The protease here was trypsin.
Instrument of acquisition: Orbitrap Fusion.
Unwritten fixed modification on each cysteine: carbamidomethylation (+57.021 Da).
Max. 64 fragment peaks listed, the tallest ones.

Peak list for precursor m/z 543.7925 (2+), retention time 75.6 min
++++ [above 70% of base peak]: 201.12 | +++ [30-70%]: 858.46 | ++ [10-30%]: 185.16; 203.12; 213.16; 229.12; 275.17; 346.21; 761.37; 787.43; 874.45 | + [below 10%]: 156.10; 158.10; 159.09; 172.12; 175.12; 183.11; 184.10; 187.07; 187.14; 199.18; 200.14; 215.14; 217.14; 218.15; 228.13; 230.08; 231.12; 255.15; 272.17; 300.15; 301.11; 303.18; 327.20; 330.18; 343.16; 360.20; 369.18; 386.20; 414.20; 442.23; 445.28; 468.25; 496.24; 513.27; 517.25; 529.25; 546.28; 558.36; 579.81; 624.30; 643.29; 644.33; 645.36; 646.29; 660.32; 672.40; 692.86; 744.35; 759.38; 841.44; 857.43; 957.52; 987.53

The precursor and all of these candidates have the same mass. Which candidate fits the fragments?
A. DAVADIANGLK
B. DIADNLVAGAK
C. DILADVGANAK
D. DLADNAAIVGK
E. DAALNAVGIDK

Answer: B, DIADNLVAGAK. Totals of matched b and y ions: 1 for A, 10 for B, 3 for C, 6 for D and 1 for E.

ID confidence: 0.99
Marked peaks: [(187.07, "internal AD"), (200.14, "y2-H2O"), (201.12, "a2"), (218.15, "y2"), (228.13, "internal NL"), (229.12, "b2"), (230.08, "internal DN"), (275.17, "y3"), (300.15, "b3"), (301.11, "internal ADN"), (327.20, "internal NLV"), (343.16, "internal DNL"), (346.21, "y4"), (414.20, "internal IADN"), (442.23, "internal DNLV"), (445.28, "y5"), (558.36, "y6"), (624.30, "b6-H2O"), (672.40, "y7"), (787.43, "y8"), (841.44, "y9-NH3"), (858.46, "y9")]
Likely also present: VIITNWGGAR, 2+, precursor 543.81. Ions: y1 175.12, b2 213.16, y3 303.18, y4 360.20, y5 546.28, y6 660.32, y7 761.37, y8 874.45, y9 987.53